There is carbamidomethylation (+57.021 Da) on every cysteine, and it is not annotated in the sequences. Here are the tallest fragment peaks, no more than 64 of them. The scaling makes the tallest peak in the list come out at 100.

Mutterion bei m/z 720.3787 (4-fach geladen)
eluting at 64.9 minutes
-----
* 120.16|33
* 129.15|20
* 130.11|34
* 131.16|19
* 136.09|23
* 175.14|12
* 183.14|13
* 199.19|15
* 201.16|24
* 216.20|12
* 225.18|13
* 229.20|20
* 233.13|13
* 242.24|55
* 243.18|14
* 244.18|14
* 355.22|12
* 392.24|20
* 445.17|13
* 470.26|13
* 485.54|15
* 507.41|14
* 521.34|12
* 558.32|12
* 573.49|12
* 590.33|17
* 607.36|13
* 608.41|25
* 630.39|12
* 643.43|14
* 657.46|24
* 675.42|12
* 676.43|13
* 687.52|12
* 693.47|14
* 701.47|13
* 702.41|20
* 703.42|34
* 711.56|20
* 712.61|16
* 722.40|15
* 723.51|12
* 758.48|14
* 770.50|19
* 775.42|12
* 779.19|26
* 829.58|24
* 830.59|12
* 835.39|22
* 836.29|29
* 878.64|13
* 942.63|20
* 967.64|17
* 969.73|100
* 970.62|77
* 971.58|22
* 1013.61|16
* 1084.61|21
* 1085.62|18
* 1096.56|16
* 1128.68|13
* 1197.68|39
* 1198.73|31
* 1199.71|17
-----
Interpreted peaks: 175.14 [y1 +R], 643.43 [y5], 758.48 [y6 +D], 829.58 [y7 +A], 942.63 [y8 +I], 1013.61 [y9 +A], 507.41 [y9 2+], 1128.68 [y10 +D], 657.46 [y12 2+ +NA], 779.19 [y14 2+ +NE], 835.39 [y15 2+ +L], 967.64 [b8], 1096.56 [b9 +E], 233.13 [a2], 120.16 [Imm-F], 830.59 [y7 isotope]
Candidate: FIKNTFSEEILNENADAIADLNKLR
Certainty: 99%
Runners-up: none found
PTMs: none
Chemical formula: C127H204N34O42
Calculated monoisotopic mass: 2877.4872 Da
Precursor mass error: -0.5 ppm
Intensity explained: 22%
Backbone bonds with an ion: 12 of 24
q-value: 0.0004
Species: Exaiptasia diaphana
Order not fixed by the main ion series: F1-E8, N12-E13, N14-A15, L21-L24

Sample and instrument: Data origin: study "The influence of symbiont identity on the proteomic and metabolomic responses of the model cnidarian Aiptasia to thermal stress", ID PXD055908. Sample source (organism): Exaiptasia diaphana. Sample conditions: material: host tissue fraction (symbionts removed). Proteolysis was carried out with trypsin. Peptides were fragmented with HCD and the spectra were recorded on Orbitrap Fusion Lumos. The fragment scans are low resolution (about ±0.5 m/z).